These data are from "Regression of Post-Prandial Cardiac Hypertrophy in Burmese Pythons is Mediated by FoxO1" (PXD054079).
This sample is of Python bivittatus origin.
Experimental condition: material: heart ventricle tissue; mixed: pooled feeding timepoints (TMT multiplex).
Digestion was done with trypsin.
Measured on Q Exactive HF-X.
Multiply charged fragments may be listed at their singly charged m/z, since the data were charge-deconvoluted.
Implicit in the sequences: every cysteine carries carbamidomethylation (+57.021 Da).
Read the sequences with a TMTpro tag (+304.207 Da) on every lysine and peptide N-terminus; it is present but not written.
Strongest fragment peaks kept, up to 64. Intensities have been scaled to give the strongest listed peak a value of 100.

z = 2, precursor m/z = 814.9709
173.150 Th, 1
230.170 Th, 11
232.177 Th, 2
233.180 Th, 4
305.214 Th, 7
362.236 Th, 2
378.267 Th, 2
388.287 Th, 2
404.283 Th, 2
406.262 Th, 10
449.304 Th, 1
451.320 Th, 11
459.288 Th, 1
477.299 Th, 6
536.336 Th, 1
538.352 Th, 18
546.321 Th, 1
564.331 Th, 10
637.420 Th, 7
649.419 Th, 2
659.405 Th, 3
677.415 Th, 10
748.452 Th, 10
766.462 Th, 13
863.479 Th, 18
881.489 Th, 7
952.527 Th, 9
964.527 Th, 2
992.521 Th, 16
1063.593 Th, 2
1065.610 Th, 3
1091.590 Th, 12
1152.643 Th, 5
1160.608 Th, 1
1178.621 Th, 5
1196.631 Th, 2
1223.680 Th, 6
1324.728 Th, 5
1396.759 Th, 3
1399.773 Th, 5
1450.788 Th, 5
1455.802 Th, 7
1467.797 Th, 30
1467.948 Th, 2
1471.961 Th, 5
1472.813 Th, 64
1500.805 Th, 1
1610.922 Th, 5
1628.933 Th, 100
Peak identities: 305.214 intact tag | 378.267 a1 | 406.262 b1 | 449.304 a2 | 451.320 y1 | 459.288 b2-H2O | 477.299 b2 | 536.336 a3 | 538.352 y2 | 546.321 b3-H2O | 564.331 b3 | 637.420 y3 | 649.419 a4 | 659.405 b4-H2O | 677.415 b4 | 748.452 b5 | 766.462 y4 | 863.479 b6 | 881.489 y5 | 952.527 y6 | 964.527 a7 | 992.521 b7 | 1063.593 a8 | 1065.610 y7 | 1091.590 b8 | 1152.643 y8 | 1160.608 b9-H2O | 1178.621 b9 | 1223.680 y9 | 1628.933 parent
Peptide call: TASLADEVSK (prob. 0.99)
Error: -0.3 ppm; Matched intensity: 65%; Protein match: C-1-tetrahydrofolate synthase, cytoplasmic (LOC103050569, A0A9F2R0I5); Species: Python bivittatus; Precursor neutral mass: 1627.927 Da